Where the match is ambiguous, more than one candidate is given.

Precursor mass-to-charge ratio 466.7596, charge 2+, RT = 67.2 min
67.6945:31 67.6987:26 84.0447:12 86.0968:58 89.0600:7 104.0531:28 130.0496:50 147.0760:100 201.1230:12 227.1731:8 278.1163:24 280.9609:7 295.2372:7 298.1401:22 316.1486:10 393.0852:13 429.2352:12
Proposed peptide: LDSLLLMQ (prob. 0.99)
PTMs: none
Chemical formula: C41H73N9O13S
Calculated monoisotopic mass: 931.5049 Da
Intensity explained: 79%
Organism: Saccharomyces cerevisiae
Measured neutral mass: 931.505 Da
Order not shown by the fragments: L1-S3
Peak labels:
y1: 147.0760
y2: 278.1163
b3: 316.1486
b4: 429.2352
y1-NH3: 130.0496
b3-H2O: 298.1401
a2: 201.1230
int LL: 227.1731
imm Q-NH3: 84.0447
imm L/I: 86.0968
imm M: 104.0531

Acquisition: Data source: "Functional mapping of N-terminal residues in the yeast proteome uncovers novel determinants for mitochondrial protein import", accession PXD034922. In terms of species, the sample is from Saccharomyces cerevisiae. The study tests whether N-terminal acetyltransferases NatA, NatB and NatC bind translating ribosomes that make specific sets of proteins, especially mitochondrial precursors for NatC. Protein A-tagged catalytic subunits (Ard1p, Nat3p, Mak3p) were immunoprecipitated by selective translating ribosome affinity purification, with an untagged strain as control. Co-purified proteins were identified by label-free LC-MS/MS in two independent experiments. Conditions of this sample: strain: BY4741; material: cells; genotype: ARD1-protein A tagged; treatment: bait Ard1p (NatA); extract: IgG affinity purification of translating ribosomes (sel-TRAP). The peptides come from proteins digested with trypsin. MS/MS on Q Exactive, fragmentation by HCD.